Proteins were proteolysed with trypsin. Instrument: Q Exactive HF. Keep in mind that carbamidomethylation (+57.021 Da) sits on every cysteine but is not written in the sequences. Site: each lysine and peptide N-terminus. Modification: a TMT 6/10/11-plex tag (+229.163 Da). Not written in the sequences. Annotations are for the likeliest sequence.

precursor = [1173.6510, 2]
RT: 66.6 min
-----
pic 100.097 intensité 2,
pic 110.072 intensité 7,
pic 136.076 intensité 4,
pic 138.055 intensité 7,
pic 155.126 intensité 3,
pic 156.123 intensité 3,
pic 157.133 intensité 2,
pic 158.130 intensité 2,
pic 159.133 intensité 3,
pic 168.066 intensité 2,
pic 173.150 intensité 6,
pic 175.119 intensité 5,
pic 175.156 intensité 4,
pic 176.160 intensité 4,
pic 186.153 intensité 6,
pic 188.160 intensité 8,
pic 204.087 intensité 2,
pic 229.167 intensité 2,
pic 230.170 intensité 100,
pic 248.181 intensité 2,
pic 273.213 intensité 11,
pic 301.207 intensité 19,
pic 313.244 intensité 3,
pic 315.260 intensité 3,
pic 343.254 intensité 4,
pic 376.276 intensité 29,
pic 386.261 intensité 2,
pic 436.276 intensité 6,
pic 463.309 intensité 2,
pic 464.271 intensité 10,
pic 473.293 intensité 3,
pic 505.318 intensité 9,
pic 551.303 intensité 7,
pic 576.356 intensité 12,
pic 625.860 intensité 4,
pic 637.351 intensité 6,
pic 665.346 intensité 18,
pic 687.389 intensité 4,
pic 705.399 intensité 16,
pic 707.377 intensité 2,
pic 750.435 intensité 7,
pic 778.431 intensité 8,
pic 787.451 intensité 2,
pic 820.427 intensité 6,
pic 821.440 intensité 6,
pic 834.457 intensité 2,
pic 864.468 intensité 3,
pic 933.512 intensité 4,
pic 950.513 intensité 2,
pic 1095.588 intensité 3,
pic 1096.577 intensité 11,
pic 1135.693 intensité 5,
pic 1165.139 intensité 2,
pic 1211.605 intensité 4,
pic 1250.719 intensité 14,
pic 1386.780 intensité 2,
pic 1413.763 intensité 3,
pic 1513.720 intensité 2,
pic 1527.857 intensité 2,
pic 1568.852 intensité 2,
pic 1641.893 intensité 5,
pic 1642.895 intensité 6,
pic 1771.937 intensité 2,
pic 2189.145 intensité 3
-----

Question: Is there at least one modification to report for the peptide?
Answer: None.

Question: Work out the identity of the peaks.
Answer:
m/z 376.276: y1
m/z 505.318: y2
m/z 576.356: y3
m/z 705.399: y4
m/z 820.427: y5
m/z 933.512: y6
m/z 1096.577: y7
m/z 1211.605: y8
m/z 1568.852: y9
m/z 301.207: b1
m/z 464.271: b2
m/z 551.303: b3
m/z 665.346: b4
m/z 778.431: b5
m/z 1135.693: b6
m/z 1250.719: b7
m/z 625.860: b7^2+
m/z 1641.893: b10
m/z 687.389: y4-18
m/z 273.213: a1
m/z 436.276: a2
m/z 637.351: a4
m/z 750.435: a5
m/z 1165.139: p-17^2+
m/z 473.293: internal KD
m/z 136.076: immonium Y
m/z 230.170: intact tag
m/z 1642.895: b10 isotope

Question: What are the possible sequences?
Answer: AYSNIKDYIDEAEK
Reliability: 99%

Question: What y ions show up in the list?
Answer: y1, y2, y3, y4, y5, y6, y7, y8 and y9.

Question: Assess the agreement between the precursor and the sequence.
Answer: The error is +6.4 ppm, given a calculated m/z of 1173.6434.